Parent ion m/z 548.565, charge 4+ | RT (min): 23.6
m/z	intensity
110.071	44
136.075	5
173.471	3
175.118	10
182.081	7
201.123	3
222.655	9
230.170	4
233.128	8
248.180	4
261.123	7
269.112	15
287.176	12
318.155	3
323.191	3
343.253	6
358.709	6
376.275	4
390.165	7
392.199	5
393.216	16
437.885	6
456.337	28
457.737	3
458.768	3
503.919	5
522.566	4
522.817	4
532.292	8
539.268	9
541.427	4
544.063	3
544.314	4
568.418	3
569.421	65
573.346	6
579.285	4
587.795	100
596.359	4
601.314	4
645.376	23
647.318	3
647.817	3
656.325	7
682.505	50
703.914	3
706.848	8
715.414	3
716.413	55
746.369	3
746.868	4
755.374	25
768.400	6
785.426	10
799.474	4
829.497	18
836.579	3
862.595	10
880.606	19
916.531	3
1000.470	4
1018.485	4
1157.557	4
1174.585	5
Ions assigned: 587.795 [y9++], 569.421 [b3], 682.505 [b4], 110.071 [imm(H)], 456.337 [b2], 755.374 [y12++], 880.606 [b6], 393.216 [y6++], 287.176 [y4++], 175.118 [y1], 862.595 [b6-H2O], 785.426 [y6], 539.268 [y8++], 222.655 [y3++], 233.128 [int. PY-CO], 706.848 [y11++], 390.165 [int. PYE], 656.325 [y10++], 261.123 [int. PY], 768.400 [y6-NH3], 343.253 [b1], 437.885 [y10+++], 573.346 [y4], 503.919 [y12+++], 1174.585 [y9], 392.199 [y9+++], 136.075 [imm(Y)], 579.285 [y9-NH3++], 230.170 [intact tag], 1157.557 [y9-NH3], 544.314 [prec-NH3++++], 541.427 [a3], 746.868 [y12-NH3++], 544.063 [prec-H2O++++], 703.914 [b10++], 746.369 [y12-H2O++], 647.817 [y10-NH3++], 647.318 [y10-H2O++], 457.737 [y7++]
Proposed peptide: (tmt)-LLIIPTHPYEPDEIRR (99%)
Calculated monoisotopic mass: 2190.2364 Da
Backbone bonds with an ion: 13 of 15
From protein: RuvB-like helicase (CTHT_0006820, G0RYI5)
Species: Chaetomium thermophilum
Order taken from the database: P11-D12, I14-R15

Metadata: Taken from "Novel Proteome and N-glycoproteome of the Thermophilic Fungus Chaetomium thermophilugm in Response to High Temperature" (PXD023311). Origin (species): Thermochaetoides thermophila. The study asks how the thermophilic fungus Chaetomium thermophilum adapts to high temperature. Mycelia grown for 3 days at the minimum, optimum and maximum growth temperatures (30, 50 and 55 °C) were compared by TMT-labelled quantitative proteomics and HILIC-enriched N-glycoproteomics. Sample details: strain: CGMCC 3.17990; material: mycelium; medium: CCM medium; time: 3 days growth; temperature: 30, 50 and 55 °C mixed in one TMT set; fraction: 6. Digest: trypsin. Fragmentation by HCD; spectra measured on Q Exactive Plus.